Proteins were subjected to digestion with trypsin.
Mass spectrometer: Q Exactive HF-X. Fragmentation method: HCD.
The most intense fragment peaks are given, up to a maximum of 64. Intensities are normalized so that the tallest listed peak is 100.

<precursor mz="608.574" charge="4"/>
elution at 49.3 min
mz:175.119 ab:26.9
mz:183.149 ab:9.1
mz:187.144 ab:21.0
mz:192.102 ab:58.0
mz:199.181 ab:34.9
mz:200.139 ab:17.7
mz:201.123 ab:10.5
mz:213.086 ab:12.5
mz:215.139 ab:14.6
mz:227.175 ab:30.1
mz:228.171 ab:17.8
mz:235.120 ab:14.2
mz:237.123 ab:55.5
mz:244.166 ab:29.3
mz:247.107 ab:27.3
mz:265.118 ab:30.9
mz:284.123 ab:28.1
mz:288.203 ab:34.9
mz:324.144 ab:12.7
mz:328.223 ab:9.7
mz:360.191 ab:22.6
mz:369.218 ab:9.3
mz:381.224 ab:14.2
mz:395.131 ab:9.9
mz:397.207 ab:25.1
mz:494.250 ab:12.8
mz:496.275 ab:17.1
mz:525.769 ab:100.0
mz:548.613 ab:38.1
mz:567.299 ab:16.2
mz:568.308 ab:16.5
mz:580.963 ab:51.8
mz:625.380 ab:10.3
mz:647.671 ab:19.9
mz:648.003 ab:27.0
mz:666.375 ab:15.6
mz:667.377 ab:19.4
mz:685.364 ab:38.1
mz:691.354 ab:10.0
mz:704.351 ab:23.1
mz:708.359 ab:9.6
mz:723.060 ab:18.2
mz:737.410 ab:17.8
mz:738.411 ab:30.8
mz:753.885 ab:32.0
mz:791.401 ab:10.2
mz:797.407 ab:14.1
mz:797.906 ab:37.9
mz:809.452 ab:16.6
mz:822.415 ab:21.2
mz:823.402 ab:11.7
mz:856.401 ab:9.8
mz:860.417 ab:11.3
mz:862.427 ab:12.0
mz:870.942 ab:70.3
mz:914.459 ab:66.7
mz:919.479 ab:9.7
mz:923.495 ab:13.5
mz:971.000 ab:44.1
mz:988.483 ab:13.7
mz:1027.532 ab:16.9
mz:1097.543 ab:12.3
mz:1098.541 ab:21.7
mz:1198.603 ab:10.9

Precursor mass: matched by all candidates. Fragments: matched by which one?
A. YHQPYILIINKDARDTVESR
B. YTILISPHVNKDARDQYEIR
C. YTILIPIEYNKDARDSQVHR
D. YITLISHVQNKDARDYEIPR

Answer: B (YTILISPHVNKDARDQYEIR).

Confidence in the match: 99%
Fragment annotation: 175.119 y1; 187.144 internal-TI-28; 199.181 internal-IL-28; 201.123 internal-IS; 215.139 internal-TI; 227.175 internal-IL; 235.120 internal-PH; 237.123 a2; 247.107 b2-18; 265.118 b2; 288.203 y2; 328.223 internal-TIL; 360.191 b3-18; 525.769 y8^2; 548.613 y13^3; 580.963 y14^3; 647.671 y16^3; 648.003 y16^3 isotope; 685.364 y17^3; 691.354 internal-PHVNKD; 704.351 y11^2; 723.060 y18^3; 753.885 y12^2; 822.415 y13^2; 823.402 y6; 862.427 y14-17^2; 870.942 y14^2; 914.459 y15^2; 971.000 y16^2; 1027.532 y17^2